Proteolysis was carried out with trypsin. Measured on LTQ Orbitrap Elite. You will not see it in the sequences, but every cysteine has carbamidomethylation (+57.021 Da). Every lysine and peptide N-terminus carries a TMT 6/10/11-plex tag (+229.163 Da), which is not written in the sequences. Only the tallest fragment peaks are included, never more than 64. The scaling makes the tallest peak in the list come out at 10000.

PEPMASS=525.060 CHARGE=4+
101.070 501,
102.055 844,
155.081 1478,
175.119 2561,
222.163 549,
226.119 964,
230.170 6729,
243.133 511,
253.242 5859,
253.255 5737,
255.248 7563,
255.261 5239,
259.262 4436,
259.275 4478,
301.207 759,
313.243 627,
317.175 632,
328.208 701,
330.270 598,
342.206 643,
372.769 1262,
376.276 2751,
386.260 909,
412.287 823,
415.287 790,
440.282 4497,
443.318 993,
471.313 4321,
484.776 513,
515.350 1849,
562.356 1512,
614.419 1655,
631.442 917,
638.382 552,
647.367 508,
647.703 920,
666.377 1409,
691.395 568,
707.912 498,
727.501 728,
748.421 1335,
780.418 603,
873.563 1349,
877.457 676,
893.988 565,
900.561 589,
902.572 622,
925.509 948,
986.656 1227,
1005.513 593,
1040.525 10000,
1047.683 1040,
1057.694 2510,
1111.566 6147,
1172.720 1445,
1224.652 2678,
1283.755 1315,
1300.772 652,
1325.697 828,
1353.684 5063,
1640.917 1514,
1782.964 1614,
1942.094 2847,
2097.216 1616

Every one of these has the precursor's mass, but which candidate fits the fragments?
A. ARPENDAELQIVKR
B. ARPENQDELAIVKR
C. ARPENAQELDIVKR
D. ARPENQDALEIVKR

It's D: ARPENQDALEIVKR. Number of matched b and y ions: 9 for A, 13 for B, 9 for C and 17 for D.

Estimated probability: 99%
Fragment assignments:
175.12	y_1
631.44	y_3
372.77	y_4 2+
873.56	y_5
986.66	y_6
1057.69	y_7
1172.72	y_8
1300.77	y_9
707.91	y_10 2+
1640.92	y_12
301.21	b_1
342.21	b_4 2+
925.51	b_6
1040.53	b_7
1111.57	b_8
1224.65	b_9
1353.68	b_10
515.35	y_2-NH3
614.42	y_3-NH3
727.50	y_4-NH3
1283.76	y_9-NH3
440.28	b_2-NH3
666.38	b_4-NH3
780.42	b_5-NH3
1325.70	a_10
2097.22	parent
243.13	LE internal
101.07	Imm-Q
102.06	Imm-E
230.17	whole tag